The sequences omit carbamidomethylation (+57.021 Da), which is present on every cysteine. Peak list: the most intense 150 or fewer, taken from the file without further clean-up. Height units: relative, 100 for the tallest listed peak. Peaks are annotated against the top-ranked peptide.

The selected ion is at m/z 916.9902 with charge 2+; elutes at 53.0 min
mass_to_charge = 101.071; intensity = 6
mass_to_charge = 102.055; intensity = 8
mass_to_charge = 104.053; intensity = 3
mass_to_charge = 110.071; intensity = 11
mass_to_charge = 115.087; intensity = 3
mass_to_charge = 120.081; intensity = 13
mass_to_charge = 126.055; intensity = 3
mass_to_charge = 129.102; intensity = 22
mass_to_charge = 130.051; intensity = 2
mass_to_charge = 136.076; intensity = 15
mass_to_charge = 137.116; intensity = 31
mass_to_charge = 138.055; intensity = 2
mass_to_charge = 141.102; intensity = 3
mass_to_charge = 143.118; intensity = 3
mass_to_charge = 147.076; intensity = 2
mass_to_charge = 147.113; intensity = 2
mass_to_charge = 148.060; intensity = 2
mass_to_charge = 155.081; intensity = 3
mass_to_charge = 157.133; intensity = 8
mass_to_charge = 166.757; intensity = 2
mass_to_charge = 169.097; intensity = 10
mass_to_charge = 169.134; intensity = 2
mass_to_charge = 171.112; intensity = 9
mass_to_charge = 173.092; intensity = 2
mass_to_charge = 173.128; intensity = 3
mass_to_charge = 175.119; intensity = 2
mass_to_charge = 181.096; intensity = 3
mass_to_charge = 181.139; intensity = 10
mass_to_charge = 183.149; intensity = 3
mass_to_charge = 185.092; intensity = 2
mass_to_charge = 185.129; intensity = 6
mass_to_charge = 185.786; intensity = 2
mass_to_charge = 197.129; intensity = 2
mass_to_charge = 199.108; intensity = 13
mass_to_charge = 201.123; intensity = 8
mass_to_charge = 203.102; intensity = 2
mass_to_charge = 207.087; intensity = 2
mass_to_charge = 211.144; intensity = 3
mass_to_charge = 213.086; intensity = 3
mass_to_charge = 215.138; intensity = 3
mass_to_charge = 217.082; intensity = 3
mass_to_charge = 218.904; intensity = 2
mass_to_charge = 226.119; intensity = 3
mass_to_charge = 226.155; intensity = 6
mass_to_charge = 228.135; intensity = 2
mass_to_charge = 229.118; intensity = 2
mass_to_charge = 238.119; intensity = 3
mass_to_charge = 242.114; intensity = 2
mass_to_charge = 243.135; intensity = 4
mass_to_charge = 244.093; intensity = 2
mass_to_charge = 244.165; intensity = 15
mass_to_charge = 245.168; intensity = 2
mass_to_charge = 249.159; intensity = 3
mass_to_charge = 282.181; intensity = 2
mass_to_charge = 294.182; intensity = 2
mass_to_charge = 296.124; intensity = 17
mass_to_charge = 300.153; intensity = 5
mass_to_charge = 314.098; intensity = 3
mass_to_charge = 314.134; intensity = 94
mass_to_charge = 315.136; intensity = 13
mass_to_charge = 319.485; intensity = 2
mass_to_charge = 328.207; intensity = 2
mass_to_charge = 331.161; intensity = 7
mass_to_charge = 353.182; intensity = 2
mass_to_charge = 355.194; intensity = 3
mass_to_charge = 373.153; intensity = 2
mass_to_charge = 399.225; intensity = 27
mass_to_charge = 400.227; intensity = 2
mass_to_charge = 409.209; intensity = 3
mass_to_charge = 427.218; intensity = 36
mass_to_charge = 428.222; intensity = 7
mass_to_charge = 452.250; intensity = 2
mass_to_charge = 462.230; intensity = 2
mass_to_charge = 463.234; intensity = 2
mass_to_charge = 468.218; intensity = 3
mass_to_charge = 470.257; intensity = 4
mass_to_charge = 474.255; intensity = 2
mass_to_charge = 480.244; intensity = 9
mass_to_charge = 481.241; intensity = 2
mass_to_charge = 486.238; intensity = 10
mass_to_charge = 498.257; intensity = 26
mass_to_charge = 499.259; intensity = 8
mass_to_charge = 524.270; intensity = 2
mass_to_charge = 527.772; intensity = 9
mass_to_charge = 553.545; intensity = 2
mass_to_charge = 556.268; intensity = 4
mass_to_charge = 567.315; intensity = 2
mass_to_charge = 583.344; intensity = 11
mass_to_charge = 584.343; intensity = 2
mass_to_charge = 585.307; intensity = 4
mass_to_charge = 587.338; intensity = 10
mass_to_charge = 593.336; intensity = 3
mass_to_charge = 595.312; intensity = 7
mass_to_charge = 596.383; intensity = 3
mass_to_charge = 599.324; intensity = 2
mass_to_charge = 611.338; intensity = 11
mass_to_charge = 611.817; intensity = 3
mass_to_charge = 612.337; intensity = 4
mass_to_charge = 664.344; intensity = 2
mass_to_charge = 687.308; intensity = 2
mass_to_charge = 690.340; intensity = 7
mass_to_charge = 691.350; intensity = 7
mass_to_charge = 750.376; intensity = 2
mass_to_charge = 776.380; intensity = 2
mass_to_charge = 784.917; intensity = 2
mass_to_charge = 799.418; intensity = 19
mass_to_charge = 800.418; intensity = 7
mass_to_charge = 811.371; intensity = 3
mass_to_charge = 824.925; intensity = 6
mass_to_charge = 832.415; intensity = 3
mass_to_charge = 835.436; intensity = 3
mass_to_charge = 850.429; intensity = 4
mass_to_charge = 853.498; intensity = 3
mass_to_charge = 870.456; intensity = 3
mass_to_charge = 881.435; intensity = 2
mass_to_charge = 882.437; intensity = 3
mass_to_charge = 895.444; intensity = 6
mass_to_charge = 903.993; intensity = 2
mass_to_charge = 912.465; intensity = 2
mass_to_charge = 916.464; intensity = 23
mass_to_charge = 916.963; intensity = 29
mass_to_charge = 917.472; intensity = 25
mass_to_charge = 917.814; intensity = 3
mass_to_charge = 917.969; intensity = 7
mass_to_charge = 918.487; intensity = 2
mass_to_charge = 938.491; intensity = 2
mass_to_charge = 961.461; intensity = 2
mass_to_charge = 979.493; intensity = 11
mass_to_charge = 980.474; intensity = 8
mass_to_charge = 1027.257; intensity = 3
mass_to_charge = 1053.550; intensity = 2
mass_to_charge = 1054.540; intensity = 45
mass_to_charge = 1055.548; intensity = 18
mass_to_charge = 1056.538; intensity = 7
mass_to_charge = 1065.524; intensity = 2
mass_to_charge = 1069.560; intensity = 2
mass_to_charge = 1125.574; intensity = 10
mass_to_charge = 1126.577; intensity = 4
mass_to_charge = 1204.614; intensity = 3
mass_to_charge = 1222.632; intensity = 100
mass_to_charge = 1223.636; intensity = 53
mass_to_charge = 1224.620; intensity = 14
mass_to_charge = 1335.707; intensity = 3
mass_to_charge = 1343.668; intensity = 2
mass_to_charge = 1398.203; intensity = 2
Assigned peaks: y1 147.113 | y2 244.165 | y4 474.255 | y5 587.338 | y7 799.418 | y8 870.456 | y10 1054.540 | y10^2 527.772 | y11 1125.574 | y12 1222.632 | y12^2 611.817 | y13 1335.707 | y16^2 824.925 | b2 185.129 | b3 282.181 | b5 498.257 | b6 611.338 | y1-H2O 129.102 | y2-H2O 226.155 | y3-H2O 355.194 | y12-H2O 1204.614 | b5-H2O 480.244 | b6-H2O 593.336 | a2 157.133 | a5 470.257 | a6 583.344 | int(PTD-H2O) 296.124 | int(PTD) 314.134 | int(PAPS) 353.182 | int(LPTD) 427.218 | int(PTDLP) 524.270 | int(PTDLPA) 595.312 | E immonium 102.055 | y2 isotope 245.168 | int(PTD) isotope 315.136 | int(LPTD) isotope 428.222 | b5 isotope 499.259 | a6 isotope 584.343 | b6 isotope 612.337 | y7 isotope 800.418 | y10 isotope 1055.548 | y11 isotope 1126.577 | y12 isotope 1223.636
Candidate: ALPTDLPAPSAPDLTEPK [secure]
Calculated mass: 1831.9567 Da; Protein match: Glucosidase 2 subunit beta (PRKCSH, P14314); Position in protein: 284-301; Neutral mass: 1831.966 Da; Order taken from the database: A1-L2, T4-D5, P9-S10, P12-D13, T15-E16

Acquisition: Organism of origin: Homo sapiens. The sample: strain: MCF-7; material: cell lysate; method: SILAC, Q Exactive; silac pair: MCF-7 vs MCF-7 control. Acquired with HCD fragmentation.